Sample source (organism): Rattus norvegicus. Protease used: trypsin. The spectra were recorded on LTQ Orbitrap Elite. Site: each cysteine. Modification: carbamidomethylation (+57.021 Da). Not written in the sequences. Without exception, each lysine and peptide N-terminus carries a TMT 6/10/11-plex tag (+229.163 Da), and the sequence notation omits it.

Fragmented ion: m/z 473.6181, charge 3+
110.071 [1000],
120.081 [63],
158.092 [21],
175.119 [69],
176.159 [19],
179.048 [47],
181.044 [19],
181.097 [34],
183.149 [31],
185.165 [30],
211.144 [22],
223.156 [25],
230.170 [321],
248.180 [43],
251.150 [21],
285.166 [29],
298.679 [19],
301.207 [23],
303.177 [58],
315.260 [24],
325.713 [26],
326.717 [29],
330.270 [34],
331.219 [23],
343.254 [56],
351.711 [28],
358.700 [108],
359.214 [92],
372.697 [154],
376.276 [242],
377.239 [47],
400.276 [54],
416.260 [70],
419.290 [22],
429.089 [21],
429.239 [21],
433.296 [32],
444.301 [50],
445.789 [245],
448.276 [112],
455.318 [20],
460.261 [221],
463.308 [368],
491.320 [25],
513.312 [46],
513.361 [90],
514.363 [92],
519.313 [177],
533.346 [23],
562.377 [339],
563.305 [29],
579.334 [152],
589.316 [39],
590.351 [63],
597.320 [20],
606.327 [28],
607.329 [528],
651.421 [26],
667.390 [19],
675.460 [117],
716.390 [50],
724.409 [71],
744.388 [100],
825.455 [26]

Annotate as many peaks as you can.
376.276 y1 +K, 463.308 y2 +S, 562.377 y3 +V, 675.460 y4 +L, 359.214 b1 +E, 460.261 b2 +T, 607.329 b3 +F, 744.388 b4 +H, 372.697 b4(2+), 429.239 b5(2+) +L, 223.156 y2-H2O(2+), 589.316 b3-H2O, 331.219 a1, 579.334 a3, 716.390 a4, 251.150 HL internal, 110.071 imm H, 120.081 imm F, 230.170 whole tag

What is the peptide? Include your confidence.
ETFHLVSK
P(correct): 0.99

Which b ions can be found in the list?
b1, b2, b3, b4 and b5.

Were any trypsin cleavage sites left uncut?
There are none.

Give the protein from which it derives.
Adaptor related protein complex 3 subunit sigma 1 (Ap3s1, A0ABK0LFZ5), residues 81 to 88 (other genes whose proteins hold it: 1).